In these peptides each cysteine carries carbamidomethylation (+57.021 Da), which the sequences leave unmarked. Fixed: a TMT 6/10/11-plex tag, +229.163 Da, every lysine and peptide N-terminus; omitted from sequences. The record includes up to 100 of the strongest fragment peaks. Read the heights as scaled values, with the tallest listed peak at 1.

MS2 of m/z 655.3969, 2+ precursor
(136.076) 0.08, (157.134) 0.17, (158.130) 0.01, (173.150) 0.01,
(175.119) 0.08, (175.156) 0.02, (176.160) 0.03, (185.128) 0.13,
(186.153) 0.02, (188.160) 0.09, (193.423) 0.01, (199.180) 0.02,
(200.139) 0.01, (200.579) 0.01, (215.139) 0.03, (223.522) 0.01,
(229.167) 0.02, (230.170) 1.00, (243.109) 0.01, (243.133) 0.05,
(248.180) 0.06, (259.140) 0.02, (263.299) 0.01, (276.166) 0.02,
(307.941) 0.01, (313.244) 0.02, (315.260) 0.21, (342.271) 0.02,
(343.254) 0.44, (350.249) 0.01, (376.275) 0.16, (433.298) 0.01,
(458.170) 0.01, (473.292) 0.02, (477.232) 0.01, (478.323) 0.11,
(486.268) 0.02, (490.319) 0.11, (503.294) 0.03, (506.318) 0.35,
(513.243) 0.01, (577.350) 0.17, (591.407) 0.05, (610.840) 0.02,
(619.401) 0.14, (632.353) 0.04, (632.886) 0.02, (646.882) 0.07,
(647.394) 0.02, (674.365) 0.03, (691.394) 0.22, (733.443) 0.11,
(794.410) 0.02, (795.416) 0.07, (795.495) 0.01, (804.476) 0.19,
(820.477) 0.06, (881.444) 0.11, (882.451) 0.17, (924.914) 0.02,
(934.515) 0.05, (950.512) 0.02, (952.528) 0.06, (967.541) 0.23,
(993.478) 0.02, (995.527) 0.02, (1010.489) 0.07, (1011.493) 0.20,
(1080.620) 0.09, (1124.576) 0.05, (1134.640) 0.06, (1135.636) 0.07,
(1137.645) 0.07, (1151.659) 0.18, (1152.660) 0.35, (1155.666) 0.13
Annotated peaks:
- y1 +K, 376.275
- y2 +N, 490.319
- y3 +S, 577.350
- y4 +N, 691.394
- y5 +L, 804.476
- y6 +Y, 967.541
- b1 +L, 343.254
- b2 +Y, 506.318
- b3 +L, 619.401
- b4 +N, 733.443
- b5 +S, 820.477
- b6 +N, 934.515
- y2-NH3, 473.292
- y4-NH3, 674.365
- y6-NH3, 950.512
- a1, 315.260
- a2, 478.323
- a3, 591.407
- precursor-NH3²⁺, 646.882
- immonium Y, 136.076
- whole tag, 230.170
Matches:
#1 LYLNSNK, 99%
Modifications: only the fixed ones | Intensity explained: 57% | Bond coverage: 6 of 6 | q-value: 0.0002 | From protein: Protein flightless-1 homolog (FLII, Q13045) | Observed mass: 1308.779 Da

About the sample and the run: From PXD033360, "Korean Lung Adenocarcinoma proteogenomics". In terms of species, the sample is from Homo sapiens. Sample details: material: lung tissue; clinical group: never-smoker lung adenocarcinoma without EGFR or ALK alteration; extract: tryptic peptides, high-pH reversed-phase fraction, global proteome; fraction: 24. Digestion protease: trypsin. Instrument: Q Exactive (fragmentation by HCD).